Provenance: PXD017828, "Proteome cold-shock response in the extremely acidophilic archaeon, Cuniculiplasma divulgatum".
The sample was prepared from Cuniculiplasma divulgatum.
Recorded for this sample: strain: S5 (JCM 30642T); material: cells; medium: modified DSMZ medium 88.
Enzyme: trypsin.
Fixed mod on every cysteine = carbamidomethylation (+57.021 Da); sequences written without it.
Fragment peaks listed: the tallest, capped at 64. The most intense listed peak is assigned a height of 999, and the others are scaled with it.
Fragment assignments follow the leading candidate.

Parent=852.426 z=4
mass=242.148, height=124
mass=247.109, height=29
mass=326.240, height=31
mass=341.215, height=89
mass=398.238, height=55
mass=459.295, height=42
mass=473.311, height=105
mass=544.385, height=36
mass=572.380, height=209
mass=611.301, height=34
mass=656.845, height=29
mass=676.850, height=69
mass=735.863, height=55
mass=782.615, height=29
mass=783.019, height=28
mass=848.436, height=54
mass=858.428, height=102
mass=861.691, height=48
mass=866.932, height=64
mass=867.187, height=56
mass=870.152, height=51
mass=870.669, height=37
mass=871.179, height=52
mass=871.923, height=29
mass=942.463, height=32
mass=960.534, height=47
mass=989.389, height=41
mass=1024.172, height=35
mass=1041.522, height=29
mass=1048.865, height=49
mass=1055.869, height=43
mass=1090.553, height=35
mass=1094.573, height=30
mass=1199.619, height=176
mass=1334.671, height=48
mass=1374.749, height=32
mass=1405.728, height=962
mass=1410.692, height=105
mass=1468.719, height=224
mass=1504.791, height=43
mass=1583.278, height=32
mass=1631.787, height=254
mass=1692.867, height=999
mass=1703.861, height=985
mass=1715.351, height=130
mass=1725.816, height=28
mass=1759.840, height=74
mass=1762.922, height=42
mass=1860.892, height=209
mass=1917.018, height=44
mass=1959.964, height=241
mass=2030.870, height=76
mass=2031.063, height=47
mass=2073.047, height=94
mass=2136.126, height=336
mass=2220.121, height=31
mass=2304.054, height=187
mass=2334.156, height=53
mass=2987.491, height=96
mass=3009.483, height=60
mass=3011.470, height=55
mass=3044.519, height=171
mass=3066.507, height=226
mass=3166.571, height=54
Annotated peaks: b3 242.15, b4 341.22, b5 398.24, y15-NH3 2+ 871.92, b10-H2O 942.46, y28 3+ 1055.87, y10 1199.62, b13 1334.67, y13 1468.72, y28 2+ 1583.28, y14 1631.79, parent 2+ 1703.86, y15 1759.84, y16 1860.89, y17 1959.96, y18 2073.05, y19 2220.12, y20 2334.16, y26 3009.48, y27 3066.51
Top candidate: GAIVGPDISQLNFIVTQYGPDPLEKPEETKE and a sodium ion in place of a proton (+21.982 Da), position not fixed by the fragments
Confidence: toss-up